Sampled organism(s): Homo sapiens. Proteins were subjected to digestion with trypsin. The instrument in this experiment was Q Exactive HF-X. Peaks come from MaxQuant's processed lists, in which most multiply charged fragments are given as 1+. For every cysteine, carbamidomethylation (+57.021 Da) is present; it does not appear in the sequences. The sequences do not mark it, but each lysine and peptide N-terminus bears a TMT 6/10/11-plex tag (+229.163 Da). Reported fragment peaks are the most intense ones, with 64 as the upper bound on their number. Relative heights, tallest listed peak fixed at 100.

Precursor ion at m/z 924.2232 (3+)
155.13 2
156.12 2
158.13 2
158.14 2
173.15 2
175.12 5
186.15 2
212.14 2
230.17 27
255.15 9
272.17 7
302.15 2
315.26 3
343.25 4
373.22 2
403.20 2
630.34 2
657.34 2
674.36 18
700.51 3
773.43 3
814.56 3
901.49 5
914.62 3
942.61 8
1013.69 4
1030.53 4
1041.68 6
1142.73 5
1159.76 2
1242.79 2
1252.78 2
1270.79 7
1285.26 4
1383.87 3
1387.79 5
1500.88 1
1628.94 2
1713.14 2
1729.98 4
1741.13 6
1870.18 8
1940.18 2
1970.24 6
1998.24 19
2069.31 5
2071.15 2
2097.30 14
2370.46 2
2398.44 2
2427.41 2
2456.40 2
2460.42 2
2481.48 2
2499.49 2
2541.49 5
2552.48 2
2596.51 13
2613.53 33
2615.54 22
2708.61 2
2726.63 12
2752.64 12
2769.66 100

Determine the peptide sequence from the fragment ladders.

The precursor m/z of 924.2232 at charge 3+ translates to a neutral mass of 2769.648 Da.

The y ladder begins at 19.018 (water plus a proton) and is read from the C-terminus:
y1 175.12: +156.10 = R
y2 272.17: +97.05 = P
y3 373.22: +101.05 = T
y? 674.36: +301.14 = a stretch that the mass alone does not identify
y? 773.43: +99.07 = V
y? 901.49: +128.06 = Q
y? 1030.53: +129.04 = E
y? 1387.79: +357.26 = K(+229.16)
y? 1500.88: +113.09 = L/I
y? 1628.94: +128.06 = Q
y? 1729.98: +101.04 = T
y? 2071.15: +341.17 = a stretch that the mass alone does not identify
From the final y ion to the full peptide (MH+): 699.51 = perhaps K(+229.16) + L/I, after taking off the terminal +229.16 (order unknown)

b-ion series, N-terminus onward, starting at 1.007 (a proton):
b1 343.25: +342.24 = L/I with the terminal +229.16
b2 700.51: +357.26 = K(+229.16)
b3 814.56: +114.05 = N
b4 942.61: +128.05 = Q
b5 1041.68: +99.07 = V
b6 1142.73: +101.05 = T
b7 1270.79: +128.06 = Q
b8 1383.87: +113.08 = L/I
b9 1741.13: +357.26 = K(+229.16)
b10 1870.18: +129.05 = E
b11 1998.24: +128.06 = Q
b12 2097.30: +99.06 = V
b? 2398.44: +301.14 = a stretch that the mass alone does not identify
b? 2499.49: +101.05 = T
From the last b ion to the whole peptide (MH+, less water): 253.15 = perhaps P + R (order unknown)

These steps get as far as LKNQVTQLKEQV(301.14 Da)TPR, leaving the gaps open. L stands for leucine or isoleucine, which have the same mass.

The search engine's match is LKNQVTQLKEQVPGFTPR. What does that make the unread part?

301.14 = PGF (calculated 301.143)
The peptide's calculated mass is 2769.647 Da.

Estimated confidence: near certain
Marked peaks: 175.12 (y1) | 272.17 (y2) | 373.22 (y3) | 674.36 (y6) | 773.43 (y7) | 901.49 (y8) | 1030.53 (y9) | 1387.79 (y10) | 1500.88 (y11) | 1628.94 (y12) | 1729.98 (y13) | 2071.15 (y16) | 343.25 (b1) | 700.51 (b2) | 814.56 (b3) | 942.61 (b4) | 1041.68 (b5) | 1142.73 (b6) | 1270.79 (b7) | 1383.87 (b8) | 1741.13 (b9) | 1870.18 (b10) | 1998.24 (b11) | 2097.30 (b12) | 2398.44 (b15) | 2499.49 (b16) | 255.15 (y2-NH3) | 657.34 (y6-NH3) | 1252.78 (b7-H2O) | 2481.48 (b16-H2O) | 315.26 (a1) | 914.62 (a4) | 1013.69 (a5) | 1242.79 (a7) | 1713.14 (a9) | 1970.24 (a11) | 2069.31 (a12) | 2370.46 (a15) | 302.15 (int PGF) | 403.20 (int PGFT) | 230.17 (intact tag)